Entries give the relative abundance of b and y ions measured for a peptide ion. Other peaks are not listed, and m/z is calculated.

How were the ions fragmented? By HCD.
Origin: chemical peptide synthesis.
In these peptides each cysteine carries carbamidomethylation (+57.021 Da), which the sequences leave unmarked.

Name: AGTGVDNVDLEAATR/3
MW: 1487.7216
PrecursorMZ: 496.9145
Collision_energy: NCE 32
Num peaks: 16
129.066 7 b2+
175.119 20 y1+
230.114 7 b3+
276.167 8 y2+
287.135 4 b4+
347.204 32 y3+
386.203 9 b5+
418.241 100 y4+
501.230 24 b6+
547.283 72 y5+
615.273 9 b7+
660.367 29 y6+
714.342 8 b8+
775.394 43 y7+
829.369 24 b9+
942.453 3 b10+

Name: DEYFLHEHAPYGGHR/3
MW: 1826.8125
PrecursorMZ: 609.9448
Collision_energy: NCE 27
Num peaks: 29
175.119 17 y1+
245.077 53 b2+
295.146 2 y5++
343.672 88 y6++
369.199 3 y3+
379.191 15 y7++
408.140 20 b3+
426.221 19 y4+
447.720 7 y8++
512.241 4 y9++
536.230 39 b8++
555.209 5 b4+
571.749 34 b9++
580.771 44 y10++
589.284 25 y5+
620.275 21 b10++
637.313 43 y11++
686.337 100 y6+
710.847 62 y12++
757.374 18 y7+
792.379 73 y13++
805.352 7 b6+
827.358 5 b14++
856.900 4 y14++
894.433 10 y8+
934.394 5 b7+
1023.476 6 y9+
1071.453 11 b8+
1142.490 12 b9+

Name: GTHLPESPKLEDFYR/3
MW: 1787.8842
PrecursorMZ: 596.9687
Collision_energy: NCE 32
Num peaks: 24
159.076 3 b2+
175.119 15 y1+
243.129 4 y3++
296.135 66 b3+
338.182 2 y2+
409.219 34 b4+
485.251 24 y3+
485.753 9 y7++
506.272 2 b5+
534.280 20 y8++
577.796 23 y9++
600.278 19 y4+
635.315 5 b6+
642.317 4 y10++
690.843 100 y11++
722.347 9 b7+
729.320 32 y5+
747.385 25 y12++
815.915 3 y13++
842.404 45 y6+
970.499 9 y7+
1067.552 17 y8+
1154.584 8 y9+
1380.679 4 y11+

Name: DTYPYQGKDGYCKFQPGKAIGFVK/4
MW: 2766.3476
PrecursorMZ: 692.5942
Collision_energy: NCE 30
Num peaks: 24
147.113 28 y1+
197.128 3 y3++
217.082 27 b2+
246.181 5 y2+
450.271 5 y4+
458.784 6 y9++
548.297 3 y14+++
563.355 3 y5+
567.304 3 y15+++
596.348 4 y11++
605.647 4 y16+++
634.392 8 y6+
648.345 3 y17+++
667.352 7 y18+++
710.038 10 y19+++
740.411 5 y13++
764.393 15 y20+++
796.744 100 y21+++
850.453 11 y15++
851.098 30 y22+++
907.967 16 y16++
916.561 26 y9+
1000.525 8 y18++
1064.554 4 y19++

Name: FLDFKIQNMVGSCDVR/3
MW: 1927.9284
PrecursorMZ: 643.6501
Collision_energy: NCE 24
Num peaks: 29
175.119 3 y1+
261.160 26 b2+
274.187 15 y2+
275.126 1 y4++
318.642 2 y5++
347.153 3 y6++
376.187 8 b3+
389.214 1 y3+
396.687 7 y7++
503.771 17 b8++
523.255 2 b4+
549.245 4 y4+
569.292 16 b9++
618.826 5 b10++
636.277 10 y5+
651.350 1 b5+
693.298 100 y6+
703.848 7 y12++
764.434 3 b6+
777.382 15 y13++
792.367 38 y7+
834.895 84 y14++
891.437 12 y15++
923.407 2 y8+
1006.536 15 b8+
1037.450 3 y9+
1137.576 10 b9+
1165.509 3 y10+
1278.593 2 y11+

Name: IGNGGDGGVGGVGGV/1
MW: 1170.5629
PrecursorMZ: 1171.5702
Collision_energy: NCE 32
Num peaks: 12
232.129 73 y3+
285.156 26 b3+
331.198 42 y4+
388.219 42 y5+
445.241 100 y6+
514.226 45 b6+
544.309 35 y7+
628.269 60 b8+
658.352 48 y9+
727.337 58 b9+
841.380 63 b11+
940.448 43 b12+

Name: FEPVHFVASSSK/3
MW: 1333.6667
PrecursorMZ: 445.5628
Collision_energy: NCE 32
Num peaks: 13
147.113 29 y1+
161.092 9 y3++
234.145 21 y2+
277.118 27 b2+
321.177 9 y3+
408.209 17 y4+
431.725 100 y8++
479.246 40 y5+
481.259 23 y9++
529.785 34 y10++
578.314 45 y6+
725.383 61 y7+
862.442 31 y8+

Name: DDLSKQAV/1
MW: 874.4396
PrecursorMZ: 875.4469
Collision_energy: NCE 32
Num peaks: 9
231.061 15 b2+
317.182 15 y3+
344.145 68 b3+
431.177 84 b4+
445.277 41 y4+
532.309 24 y5+
559.272 29 b5+
687.331 100 b6+
758.368 47 b7+

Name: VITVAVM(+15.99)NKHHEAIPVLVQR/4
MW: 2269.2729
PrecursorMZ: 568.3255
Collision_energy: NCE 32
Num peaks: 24
175.119 23 y1+
201.627 4 y3++
213.160 52 b2+
303.178 23 y2+
314.207 10 b3+
356.229 46 y6++
402.246 49 y3+
515.330 100 y4+
563.307 16 y14+++
581.341 8 y10++
596.330 5 y15+++
614.398 18 y5+
620.009 16 y16+++
623.840 21 b11++
649.870 7 y11++
686.714 57 y18+++
723.880 45 b13++
780.422 56 b14++
828.948 7 b15++
878.482 15 b16++
893.991 7 y15++
895.572 8 y8+
929.509 22 y16++
1024.615 6 y9+